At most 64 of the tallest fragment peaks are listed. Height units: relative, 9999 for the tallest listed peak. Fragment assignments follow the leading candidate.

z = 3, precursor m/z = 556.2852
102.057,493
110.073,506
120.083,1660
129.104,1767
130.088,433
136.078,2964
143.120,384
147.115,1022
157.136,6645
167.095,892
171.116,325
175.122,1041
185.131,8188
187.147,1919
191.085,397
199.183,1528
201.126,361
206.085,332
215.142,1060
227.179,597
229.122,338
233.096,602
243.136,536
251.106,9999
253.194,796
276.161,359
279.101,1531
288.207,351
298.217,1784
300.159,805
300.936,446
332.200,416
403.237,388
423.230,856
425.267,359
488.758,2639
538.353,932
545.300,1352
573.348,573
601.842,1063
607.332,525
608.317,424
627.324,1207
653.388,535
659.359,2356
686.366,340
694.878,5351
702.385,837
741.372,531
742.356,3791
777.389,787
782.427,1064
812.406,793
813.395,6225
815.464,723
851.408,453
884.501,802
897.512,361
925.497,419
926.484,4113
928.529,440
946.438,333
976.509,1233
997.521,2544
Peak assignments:
  175.122 y1 +R
  288.207 y2 +I
  425.267 y3 +H
  538.353 y4 +L
  653.388 y5 +D
  782.427 y6 +E
  976.509 y7 +H(cam)
  488.758 y7++
  545.300 y8++ +L
  601.842 y9++ +L
  659.359 y10++ +D
  694.878 y11++ +A
  279.101 b2 +DY
  686.366 y11-NH3++
  251.106 a2
  300.159 int(ADL)
  102.057 imm. E
  110.073 imm. H
  136.078 imm. Y
Peptide candidates:
#1 DYADLLH(cam)EDLHIR (strong, 90%)
Mods: carbamidomethylation on H7; Molecular formula: C73H111N21O24; Theoretical neutral mass: 1665.8111 Da; Matched intensity: 37%; Cleavages seen: 11 of 12; Organism: Brochothrix thermosphacta; Order not fixed by the main ion series: D1-Y2

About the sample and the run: Digestion of the proteins employed trypsin. Mass spectrometer: Q Exactive HF-X. Fragmentation method: HCD.